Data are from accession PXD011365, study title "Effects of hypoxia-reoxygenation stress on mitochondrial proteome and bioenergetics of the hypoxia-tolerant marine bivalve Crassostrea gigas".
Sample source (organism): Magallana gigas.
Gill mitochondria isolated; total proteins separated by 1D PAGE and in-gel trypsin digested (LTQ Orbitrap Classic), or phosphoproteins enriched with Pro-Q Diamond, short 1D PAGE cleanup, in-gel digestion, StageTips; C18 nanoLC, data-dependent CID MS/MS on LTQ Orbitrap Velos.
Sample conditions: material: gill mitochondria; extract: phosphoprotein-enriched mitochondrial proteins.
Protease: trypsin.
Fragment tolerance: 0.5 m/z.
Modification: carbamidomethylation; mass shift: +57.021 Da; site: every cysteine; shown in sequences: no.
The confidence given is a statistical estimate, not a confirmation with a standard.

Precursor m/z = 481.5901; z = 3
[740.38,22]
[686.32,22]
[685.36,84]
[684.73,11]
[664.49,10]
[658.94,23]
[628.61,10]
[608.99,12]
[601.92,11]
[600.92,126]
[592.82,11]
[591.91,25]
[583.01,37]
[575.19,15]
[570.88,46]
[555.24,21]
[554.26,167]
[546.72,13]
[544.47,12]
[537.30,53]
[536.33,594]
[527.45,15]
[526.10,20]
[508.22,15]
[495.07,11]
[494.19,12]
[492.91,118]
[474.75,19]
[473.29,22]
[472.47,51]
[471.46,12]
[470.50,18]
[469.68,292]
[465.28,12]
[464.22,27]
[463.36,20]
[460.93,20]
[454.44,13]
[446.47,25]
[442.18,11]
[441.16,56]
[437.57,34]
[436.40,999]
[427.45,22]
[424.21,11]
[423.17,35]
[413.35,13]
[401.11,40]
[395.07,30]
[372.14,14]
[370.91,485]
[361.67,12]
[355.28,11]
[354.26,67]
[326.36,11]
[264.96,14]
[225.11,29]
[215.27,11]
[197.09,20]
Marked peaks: 740.38 -> y7 | 370.91 -> y7(2+) | 436.40 -> y8(2+) +M | 492.91 -> y9(2+) +L | 536.33 -> y10(2+) +S | 600.92 -> y11(2+) +E | 225.11 -> b2-H2O | 354.26 -> b3-H2O | 441.16 -> b4-H2O | 554.26 -> b5-H2O | 685.36 -> b6-H2O | 355.28 -> b3-H2O M+1 | 442.18 -> b4-H2O M+1 | 555.24 -> b5-H2O M+1 | 686.32 -> b6-H2O M+1
Peptide: ELESLMPDVKPGK - 0.99
Modifications: none
Molecular formula: C63H107N15O21S
Intensity explained: 71%
Order taken from the database: E1-L2, P7-K13